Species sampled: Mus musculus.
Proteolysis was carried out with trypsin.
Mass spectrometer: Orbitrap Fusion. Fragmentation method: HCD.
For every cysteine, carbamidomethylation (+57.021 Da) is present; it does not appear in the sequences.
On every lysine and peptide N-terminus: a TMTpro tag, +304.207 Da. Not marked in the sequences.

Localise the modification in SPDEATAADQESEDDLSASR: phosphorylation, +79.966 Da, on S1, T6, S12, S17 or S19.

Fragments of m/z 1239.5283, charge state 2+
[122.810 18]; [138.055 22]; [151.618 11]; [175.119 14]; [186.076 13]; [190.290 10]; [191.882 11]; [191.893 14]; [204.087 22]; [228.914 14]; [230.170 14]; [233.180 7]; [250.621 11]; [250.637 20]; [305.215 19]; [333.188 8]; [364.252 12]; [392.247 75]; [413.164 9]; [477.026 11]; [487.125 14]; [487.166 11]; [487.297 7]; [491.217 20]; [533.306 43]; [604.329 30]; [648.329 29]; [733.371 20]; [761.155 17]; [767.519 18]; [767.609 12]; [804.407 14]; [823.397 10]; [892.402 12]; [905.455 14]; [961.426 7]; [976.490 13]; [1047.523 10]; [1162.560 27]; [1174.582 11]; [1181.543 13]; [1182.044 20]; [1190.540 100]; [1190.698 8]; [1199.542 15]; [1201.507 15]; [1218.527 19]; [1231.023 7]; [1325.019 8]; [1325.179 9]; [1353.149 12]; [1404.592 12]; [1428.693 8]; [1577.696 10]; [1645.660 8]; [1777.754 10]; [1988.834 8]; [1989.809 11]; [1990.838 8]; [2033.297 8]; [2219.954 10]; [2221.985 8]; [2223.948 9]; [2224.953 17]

The modification lies on S12, hence SPDEATAADQES(ph)EDDLSASR. S12 accounts for y5 at 533.306, y6 at 648.329 and y8 at 892.402, which S17 cannot do. The assignment to S12 agrees with b6 at 905.455, b7 at 976.490 and b9 at 1162.560, while the assignment to T6 does not. A fit to y5 at 533.306, y6 at 648.329 and y8 at 892.402 is obtained with S12 and not with S19.

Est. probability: 99%
Peak assignments:
  175.119 y1
  305.215 intact tag
  333.188 y3
  364.252 a1
  392.247 b1
  533.306 y5
  604.329 b3
  648.329 y6
  733.371 b4
  804.407 b5
  892.402 y8
  905.455 b6
  961.426 y9-H3PO4
  976.490 b7
  1047.523 b8
  1162.560 b9
  1190.540 precursor-H3PO4++
  1218.527 y11-H3PO4
  1231.023 precursor-NH3++
  1404.592 y13-H3PO4
  1988.834 y19-H3PO4